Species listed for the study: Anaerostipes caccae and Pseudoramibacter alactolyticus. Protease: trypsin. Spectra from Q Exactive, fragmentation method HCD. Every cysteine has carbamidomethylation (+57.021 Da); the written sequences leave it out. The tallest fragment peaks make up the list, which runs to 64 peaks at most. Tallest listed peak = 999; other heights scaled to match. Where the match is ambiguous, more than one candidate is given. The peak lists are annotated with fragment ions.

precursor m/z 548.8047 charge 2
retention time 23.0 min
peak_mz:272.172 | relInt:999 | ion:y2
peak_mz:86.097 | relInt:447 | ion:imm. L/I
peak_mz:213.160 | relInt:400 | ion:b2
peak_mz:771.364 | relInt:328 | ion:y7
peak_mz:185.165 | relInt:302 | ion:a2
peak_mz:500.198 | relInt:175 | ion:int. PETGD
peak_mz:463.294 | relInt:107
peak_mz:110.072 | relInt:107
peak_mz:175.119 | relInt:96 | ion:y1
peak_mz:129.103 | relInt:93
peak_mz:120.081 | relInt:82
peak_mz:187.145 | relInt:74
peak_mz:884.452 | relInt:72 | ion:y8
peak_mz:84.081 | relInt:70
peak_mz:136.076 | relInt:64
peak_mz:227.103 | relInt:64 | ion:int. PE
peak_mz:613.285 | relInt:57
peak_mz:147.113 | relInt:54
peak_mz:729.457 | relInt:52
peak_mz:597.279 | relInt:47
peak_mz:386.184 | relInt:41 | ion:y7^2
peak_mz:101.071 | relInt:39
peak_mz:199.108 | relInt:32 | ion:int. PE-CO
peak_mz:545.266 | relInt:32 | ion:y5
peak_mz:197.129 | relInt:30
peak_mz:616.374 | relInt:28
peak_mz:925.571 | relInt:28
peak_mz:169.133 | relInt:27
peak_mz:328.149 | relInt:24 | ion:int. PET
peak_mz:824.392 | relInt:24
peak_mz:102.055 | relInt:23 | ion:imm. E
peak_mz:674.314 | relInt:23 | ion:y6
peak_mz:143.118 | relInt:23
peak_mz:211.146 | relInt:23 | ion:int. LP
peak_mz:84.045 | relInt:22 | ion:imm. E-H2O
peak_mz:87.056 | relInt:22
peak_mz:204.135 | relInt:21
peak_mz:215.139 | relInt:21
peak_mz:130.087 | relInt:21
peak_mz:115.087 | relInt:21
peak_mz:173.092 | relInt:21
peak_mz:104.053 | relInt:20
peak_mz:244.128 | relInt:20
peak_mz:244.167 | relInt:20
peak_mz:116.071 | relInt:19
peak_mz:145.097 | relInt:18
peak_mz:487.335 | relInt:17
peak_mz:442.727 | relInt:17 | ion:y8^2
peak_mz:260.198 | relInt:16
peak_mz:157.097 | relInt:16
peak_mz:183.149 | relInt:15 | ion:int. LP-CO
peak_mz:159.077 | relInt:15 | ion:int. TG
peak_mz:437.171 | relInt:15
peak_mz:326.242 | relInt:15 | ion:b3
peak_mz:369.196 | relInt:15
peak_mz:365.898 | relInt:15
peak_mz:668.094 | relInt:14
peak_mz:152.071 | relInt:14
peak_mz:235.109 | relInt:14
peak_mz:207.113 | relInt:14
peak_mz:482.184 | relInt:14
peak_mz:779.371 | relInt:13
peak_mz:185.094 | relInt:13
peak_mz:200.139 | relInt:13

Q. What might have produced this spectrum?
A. {"IVLPETGDPR": "99%"}

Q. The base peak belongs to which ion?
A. The peak at m/z 272.172 is y2: the last 2 residues (PR), charge 1+.

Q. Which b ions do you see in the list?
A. b2 and b3.